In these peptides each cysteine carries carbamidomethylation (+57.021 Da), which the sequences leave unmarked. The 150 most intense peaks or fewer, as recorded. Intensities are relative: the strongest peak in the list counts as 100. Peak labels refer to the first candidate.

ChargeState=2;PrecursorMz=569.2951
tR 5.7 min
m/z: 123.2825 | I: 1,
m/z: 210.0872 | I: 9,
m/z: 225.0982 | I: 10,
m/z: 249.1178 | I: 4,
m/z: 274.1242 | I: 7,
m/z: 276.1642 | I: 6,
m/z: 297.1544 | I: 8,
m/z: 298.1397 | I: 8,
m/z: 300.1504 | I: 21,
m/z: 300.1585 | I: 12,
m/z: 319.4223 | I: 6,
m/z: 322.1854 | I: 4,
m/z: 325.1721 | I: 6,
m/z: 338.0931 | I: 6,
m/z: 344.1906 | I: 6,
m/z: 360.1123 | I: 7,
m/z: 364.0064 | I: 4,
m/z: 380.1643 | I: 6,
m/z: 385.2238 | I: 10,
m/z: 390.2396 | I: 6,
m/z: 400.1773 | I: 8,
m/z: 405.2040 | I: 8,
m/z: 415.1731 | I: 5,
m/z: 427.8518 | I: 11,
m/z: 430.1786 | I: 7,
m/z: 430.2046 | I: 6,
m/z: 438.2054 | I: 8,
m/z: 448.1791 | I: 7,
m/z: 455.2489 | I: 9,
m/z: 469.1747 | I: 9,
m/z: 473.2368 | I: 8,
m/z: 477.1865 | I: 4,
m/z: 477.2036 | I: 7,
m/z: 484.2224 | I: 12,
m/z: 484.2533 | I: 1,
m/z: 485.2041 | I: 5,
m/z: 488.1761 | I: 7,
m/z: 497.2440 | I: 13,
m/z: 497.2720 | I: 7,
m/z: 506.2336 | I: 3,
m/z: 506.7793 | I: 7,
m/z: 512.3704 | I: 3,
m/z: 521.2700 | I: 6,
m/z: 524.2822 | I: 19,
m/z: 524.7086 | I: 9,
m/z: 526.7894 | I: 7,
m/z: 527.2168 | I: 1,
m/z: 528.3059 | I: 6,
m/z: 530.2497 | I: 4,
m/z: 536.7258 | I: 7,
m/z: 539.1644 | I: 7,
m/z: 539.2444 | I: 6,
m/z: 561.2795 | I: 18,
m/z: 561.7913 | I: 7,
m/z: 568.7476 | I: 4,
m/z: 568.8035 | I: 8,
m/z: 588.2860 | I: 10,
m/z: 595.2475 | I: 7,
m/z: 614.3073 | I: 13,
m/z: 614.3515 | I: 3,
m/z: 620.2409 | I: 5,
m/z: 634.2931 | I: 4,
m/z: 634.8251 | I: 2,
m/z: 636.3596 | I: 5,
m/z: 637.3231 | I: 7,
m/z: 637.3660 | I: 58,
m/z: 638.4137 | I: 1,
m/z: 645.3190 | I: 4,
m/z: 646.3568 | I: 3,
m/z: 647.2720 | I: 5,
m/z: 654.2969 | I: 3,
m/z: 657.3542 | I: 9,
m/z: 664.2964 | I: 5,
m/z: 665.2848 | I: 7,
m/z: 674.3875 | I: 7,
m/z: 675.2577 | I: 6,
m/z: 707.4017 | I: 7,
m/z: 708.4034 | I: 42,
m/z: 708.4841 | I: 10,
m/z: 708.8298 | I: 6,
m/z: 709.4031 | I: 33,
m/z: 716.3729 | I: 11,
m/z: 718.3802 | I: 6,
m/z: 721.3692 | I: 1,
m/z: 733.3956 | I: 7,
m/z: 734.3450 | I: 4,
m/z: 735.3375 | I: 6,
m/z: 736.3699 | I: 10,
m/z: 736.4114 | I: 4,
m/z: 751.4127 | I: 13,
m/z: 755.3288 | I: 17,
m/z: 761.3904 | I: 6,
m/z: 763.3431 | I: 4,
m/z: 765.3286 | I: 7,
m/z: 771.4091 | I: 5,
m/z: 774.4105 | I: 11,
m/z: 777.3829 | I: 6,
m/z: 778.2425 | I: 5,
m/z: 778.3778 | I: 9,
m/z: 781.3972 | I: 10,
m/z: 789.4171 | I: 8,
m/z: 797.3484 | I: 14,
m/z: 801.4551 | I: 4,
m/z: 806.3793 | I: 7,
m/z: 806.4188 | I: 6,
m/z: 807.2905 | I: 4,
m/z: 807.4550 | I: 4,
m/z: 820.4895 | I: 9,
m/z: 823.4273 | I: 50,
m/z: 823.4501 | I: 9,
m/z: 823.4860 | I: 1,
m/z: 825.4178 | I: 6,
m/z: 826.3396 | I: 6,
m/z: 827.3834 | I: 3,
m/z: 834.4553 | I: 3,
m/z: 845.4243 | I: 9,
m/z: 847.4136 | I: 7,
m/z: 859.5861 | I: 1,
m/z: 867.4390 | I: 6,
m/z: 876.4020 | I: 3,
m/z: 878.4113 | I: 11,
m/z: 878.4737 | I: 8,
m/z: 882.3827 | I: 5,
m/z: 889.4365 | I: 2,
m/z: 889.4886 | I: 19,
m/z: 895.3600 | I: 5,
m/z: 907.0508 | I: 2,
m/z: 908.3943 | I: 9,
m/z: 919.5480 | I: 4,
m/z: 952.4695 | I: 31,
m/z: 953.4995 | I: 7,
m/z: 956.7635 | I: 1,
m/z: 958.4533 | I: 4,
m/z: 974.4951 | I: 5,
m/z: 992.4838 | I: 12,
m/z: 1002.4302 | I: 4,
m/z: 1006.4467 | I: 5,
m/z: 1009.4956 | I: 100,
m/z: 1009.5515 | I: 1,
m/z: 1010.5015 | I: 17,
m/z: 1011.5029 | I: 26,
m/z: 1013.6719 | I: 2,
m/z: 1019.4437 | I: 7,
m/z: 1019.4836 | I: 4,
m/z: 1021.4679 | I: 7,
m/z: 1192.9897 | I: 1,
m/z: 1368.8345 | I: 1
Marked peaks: 276.1642 y2+ +TR, 524.2822 y4+ +FT, 637.3660 y5+ +L, 708.4034 y6+ +A, 823.4273 y7+ +D, 952.4695 y8+ +E, 1009.4956 y9+ +G, 614.3073 b6+, 761.3904 b7+ +F, 806.4188 y7-NH3+, 992.4838 y9-NH3+, 297.1544 b3-H2O+, 298.1397 b3-NH3+, 473.2368 b9-H2O++, 709.4031 y6+ M+1, 1010.5015 y9+ M+1
Hits: {"KGEDALFTTR": "secure, 99%"}
Modifications: none
Precursor error: -6.1 ppm
Bonds covered: 8 of 9
Protein: Translocation protein SEC62 (Sec62, Q8BU14)
Order taken from the database: T9-R10

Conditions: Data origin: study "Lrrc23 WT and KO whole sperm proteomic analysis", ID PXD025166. Sample from Mus musculus. Peptides were generated by digestion with trypsin. The mass spectrometer was timsTOF Pro.